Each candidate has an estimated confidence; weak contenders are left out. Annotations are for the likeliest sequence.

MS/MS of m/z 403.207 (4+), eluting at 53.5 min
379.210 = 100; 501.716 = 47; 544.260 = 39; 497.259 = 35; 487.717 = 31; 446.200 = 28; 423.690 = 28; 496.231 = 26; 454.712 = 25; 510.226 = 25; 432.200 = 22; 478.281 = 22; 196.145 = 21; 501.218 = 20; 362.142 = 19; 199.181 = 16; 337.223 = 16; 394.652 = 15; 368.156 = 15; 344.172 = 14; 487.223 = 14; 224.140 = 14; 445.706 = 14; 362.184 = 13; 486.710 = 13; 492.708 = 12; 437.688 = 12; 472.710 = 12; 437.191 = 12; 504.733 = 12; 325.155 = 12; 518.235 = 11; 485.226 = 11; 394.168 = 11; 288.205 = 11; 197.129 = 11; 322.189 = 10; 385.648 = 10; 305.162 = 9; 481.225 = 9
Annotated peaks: 224.140 b2-18 | 305.162 y2-17 | 322.189 y2 | 337.223 b3-18 | 362.184 y3-17 | 379.210 y3 | 478.281 y4
Likeliest peptide: QILPEANSQIVGFR, carrying a calcium ion in place of two protons (+37.947 Da) at an undetermined site, probability 0.40

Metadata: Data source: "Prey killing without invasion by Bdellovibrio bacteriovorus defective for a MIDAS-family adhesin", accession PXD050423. enzyme=trypsin. MS/MS on Q Exactive, fragmentation by HCD.